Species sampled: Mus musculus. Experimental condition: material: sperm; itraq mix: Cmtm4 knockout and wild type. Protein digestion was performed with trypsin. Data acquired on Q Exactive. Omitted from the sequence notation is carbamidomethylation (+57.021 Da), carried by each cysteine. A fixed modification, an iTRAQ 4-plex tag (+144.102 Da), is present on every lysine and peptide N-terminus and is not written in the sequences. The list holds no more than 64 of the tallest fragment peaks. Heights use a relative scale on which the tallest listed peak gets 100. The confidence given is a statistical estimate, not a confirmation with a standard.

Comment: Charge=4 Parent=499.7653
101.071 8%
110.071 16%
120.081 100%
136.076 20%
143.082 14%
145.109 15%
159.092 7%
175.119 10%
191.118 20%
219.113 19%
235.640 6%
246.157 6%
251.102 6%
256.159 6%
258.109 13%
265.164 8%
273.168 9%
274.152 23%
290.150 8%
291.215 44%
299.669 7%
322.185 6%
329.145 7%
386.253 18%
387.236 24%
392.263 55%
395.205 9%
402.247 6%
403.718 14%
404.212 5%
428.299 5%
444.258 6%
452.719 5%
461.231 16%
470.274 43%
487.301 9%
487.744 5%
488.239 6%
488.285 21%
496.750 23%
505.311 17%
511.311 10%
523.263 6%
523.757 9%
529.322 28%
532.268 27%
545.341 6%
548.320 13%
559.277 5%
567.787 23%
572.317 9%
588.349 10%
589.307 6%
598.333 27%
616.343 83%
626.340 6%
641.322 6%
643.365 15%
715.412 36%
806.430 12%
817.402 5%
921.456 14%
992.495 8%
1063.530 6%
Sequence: EITQVFAAADYNHTK [very high]
Modifications: only the fixed ones
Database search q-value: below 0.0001
Protein: EF-hand domain-containing family member C2 (Efhc2, Q9D485)
Residues: 561-575
Neutral mass: 1995.032 Da
Residues whose order the peaks leave open: none
Identified fragments:
| m/z | ion |
|---|---|
| 101.07 | Imm-Q |
| 110.07 | Imm-H |
| 120.08 | Imm-F |
| 136.08 | Imm-Y |
| 143.08 | internal-AA |
| 145.11 | cleaved tag |
| 191.12 | internal-FA-28 |
| 219.11 | internal-FA |
| 246.16 | a1 |
| 256.16 | y3-18^2+ |
| 258.11 | internal-AAD |
| 265.16 | y3^2+ |
| 274.15 | b1 |
| 290.15 | internal-FAA |
| 291.22 | y1 |
| 322.19 | y4^2+ |
| 329.15 | internal-AAAD |
| 387.24 | b2 |
| 392.26 | y2 |
| 395.21 | y5-17^2+ |
| 403.72 | y5^2+ |
| 452.72 | y6-17^2+ |
| 461.23 | y6^2+ |
| 470.27 | b3-18 |
| 487.74 | y7-18^2+ |
| 488.24 | y7-17^2+ |
| 488.29 | b3 |
| 496.75 | y7^2+ |
| 511.31 | y3-18 |
| 523.26 | y8-18^2+ |
| 523.76 | y8-17^2+ |
| 529.32 | y3 |
| 532.27 | y8^2+ |
| 559.28 | y9-17^2+ |
| 567.79 | y9^2+ |
| 588.35 | a4 |
| 598.33 | b4-18 |
| 616.34 | b4 |
| 626.34 | y4-17 |
| 641.32 | y10^2+ |
| 643.37 | y4 |
| 715.41 | b5 |
| 806.43 | y5 |
| 921.46 | y6 |
| 992.50 | y7 |
| 1063.53 | y8 |